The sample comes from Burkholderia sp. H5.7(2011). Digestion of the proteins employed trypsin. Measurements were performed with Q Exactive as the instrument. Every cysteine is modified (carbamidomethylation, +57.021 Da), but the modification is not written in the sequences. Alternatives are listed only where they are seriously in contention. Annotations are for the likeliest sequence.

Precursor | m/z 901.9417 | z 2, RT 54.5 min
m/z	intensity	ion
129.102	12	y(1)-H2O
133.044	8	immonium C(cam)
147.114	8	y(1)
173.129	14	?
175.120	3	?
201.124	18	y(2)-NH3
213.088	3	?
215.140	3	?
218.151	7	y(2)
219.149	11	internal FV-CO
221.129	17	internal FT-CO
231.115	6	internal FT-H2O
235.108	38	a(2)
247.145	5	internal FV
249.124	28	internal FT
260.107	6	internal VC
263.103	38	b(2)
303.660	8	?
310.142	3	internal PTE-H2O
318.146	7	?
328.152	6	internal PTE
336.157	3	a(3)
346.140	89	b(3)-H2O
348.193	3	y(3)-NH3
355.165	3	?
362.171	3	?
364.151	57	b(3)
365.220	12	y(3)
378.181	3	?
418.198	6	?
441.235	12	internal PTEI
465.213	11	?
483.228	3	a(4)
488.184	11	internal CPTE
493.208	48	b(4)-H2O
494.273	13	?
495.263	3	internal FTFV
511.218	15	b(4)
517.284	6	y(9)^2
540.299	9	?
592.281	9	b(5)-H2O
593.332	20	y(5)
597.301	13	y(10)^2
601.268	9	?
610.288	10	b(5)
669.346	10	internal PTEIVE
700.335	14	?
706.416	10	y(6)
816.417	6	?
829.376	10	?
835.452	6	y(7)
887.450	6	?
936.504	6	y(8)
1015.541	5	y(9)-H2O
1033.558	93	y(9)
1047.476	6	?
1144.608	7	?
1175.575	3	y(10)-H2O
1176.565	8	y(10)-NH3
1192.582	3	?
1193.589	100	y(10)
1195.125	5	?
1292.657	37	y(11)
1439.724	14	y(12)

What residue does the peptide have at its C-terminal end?
Lysine (K).

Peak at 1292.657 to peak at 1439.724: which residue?
The step is 147.067; phenylalanine (F) has residue mass 147.068 and matches it.

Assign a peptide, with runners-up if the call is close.
DFTFVCPTEIVEFAK
Confidence: 0.99
Other contenders: none